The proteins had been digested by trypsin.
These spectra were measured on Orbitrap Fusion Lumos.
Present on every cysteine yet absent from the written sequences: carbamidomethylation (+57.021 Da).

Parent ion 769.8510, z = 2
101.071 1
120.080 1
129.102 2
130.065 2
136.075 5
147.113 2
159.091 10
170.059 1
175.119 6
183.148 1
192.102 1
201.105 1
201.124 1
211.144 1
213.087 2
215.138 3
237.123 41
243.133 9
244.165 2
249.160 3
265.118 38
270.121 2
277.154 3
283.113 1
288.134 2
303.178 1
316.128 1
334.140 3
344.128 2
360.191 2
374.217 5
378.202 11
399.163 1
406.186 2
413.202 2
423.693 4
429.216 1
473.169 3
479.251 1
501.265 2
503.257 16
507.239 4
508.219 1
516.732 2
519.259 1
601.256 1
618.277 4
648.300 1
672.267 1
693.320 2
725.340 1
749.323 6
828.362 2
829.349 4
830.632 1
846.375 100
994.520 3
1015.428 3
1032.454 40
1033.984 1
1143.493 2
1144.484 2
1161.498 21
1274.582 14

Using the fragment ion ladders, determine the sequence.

The precursor ion at m/z 769.8510 carries charge 2+, so its neutral mass is 1537.687 Da.

y ladder, starting at 19.018 for water plus a proton, read from the C-terminus:
y1 175.119: +156.101 = R
y2 303.178: +128.059 = Q
y3 374.217: +71.039 = A
y4 503.257: +129.040 = E
y5 618.277: +115.020 = D
y6 749.323: +131.046 = M
y7 846.375: +97.052 = P
y8 1032.454: +186.079 = W
y9 1161.498: +129.044 = E
y10 1274.582: +113.084 = L/I
The gap from the last y ion to the whole peptide (MH+) is 264.11, which corresponds to a gap that could be T + Y

b-ion series, N-terminus onward, starting at 1.007 (a proton):
b2 265.118: +264.111 = a gap that could be T + Y
b3 378.202: +113.084 = L/I
b4 507.239: +129.037 = E
b5 693.320: +186.081 = W

These steps get as far as <264.111>LEWPMDEAQR, leaving the gaps open. Each L may be isoleucine.

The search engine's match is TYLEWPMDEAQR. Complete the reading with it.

TY weighs 264.111, for the gap of 264.111.
Its calculated mass is 1537.687 Da, and the precursor gives 1537.687.

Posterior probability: 0.99
Peak annotations:
* 846.375 = y7
* 237.123 = a2
* 1032.454 = y8
* 265.118 = b2
* 1161.498 = y9
* 503.257 = y4
* 1274.582 = y10
* 378.202 = b3
* 159.091 = imm. W
* 243.133 = int LE
* 749.323 = y6
* 175.119 = y1
* 374.217 = y3
* 136.075 = imm. Y
* 507.239 = b4
* 829.349 = y7-NH3
* 618.277 = y5
* 423.693 = y7 2+
* 215.138 = int LE-CO
* 249.160 = int YL-CO
* 277.154 = int YL
* 473.169 = int PMDE
* 1015.428 = y8-NH3
* 1143.493 = y9-H2O
* 360.191 = b3-H2O
* 693.320 = b5
* 344.128 = int PMD
* 516.732 = y8 2+
* 288.134 = int EW-CO
* 828.362 = y7-H2O
* 479.251 = a4
* 601.256 = y5-NH3
* 508.219 = y8-NH3 2+
* 672.267 = int PMDEAQ
* 316.128 = int EW
* 429.216 = int LEW
* 303.178 = y2
* 101.071 = imm. Q